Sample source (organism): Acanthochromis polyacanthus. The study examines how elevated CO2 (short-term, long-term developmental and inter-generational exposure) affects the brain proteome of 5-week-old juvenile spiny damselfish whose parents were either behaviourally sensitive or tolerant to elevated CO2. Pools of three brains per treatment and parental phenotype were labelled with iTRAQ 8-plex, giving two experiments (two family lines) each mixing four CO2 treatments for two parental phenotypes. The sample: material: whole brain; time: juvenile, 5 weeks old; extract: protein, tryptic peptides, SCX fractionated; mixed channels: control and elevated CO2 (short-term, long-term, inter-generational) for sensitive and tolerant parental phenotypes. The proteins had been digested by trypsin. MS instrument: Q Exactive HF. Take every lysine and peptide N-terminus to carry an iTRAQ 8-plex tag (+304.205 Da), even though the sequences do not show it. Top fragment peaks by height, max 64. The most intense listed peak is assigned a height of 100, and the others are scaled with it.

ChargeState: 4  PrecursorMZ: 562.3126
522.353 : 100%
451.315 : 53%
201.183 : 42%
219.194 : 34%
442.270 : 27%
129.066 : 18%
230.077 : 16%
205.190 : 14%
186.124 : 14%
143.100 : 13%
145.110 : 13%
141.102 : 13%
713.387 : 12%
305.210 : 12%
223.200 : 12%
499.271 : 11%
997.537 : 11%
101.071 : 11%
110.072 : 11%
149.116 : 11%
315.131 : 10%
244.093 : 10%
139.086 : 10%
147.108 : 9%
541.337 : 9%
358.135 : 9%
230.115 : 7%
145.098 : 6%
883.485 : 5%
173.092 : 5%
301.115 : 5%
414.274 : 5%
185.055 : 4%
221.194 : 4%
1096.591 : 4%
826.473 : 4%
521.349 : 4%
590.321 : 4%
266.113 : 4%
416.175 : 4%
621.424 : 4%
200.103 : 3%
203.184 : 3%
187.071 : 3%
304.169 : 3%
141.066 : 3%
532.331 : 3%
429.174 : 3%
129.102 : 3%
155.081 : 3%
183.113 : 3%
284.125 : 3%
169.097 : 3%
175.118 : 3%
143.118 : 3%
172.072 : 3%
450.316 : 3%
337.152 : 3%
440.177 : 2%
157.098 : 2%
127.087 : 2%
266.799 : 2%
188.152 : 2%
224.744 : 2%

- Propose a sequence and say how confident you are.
  1) HVGDLGNVTAGADNVAK (prob. 99%)

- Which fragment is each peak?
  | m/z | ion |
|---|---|
| 451.315 | y1 |
| 522.353 | y2 |
| 621.424 | y3 |
| 442.270 | b1 |
| 541.337 | b2 |
| 713.387 | b4 |
| 826.473 | b5 |
| 883.485 | b6 |
| 997.537 | b7 |
| 499.271 | b7++ |
| 1096.591 | b8 |
| 590.321 | b9-H2O++ |
| 414.274 | a1 |
| 101.071 | int(AG-CO) |
| 129.066 | int(AG) |
| 129.102 | int(VG-CO) |
| 145.098 | int(TA-CO) |
| 155.081 | int(TA-H2O) |
| 157.098 | int(VG) |
| 172.072 | int(GN) |
| 173.092 | int(TA) |
| 187.071 | int(AD) |
| 200.103 | int(AGA) |
| 230.077 | int(DN) |
| 230.115 | int(TAG) |
| 244.093 | int(GAD) |
| 301.115 | int(ADN) |
| 315.131 | int(AGAD) |
| 358.135 | int(GADN) |
| 110.072 | imm H |
| 305.210 | whole tag |

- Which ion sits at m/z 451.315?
  The ion observed at m/z 451.315 is y1. It represents the last residue (K), charge 1+.

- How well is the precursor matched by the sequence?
  From the calculated m/z, 562.3142, an error of -2.8 ppm follows.

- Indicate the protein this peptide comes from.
  Superoxide dismutase [Cu-Zn] (A0A3Q1F2M8), residues 81 to 97.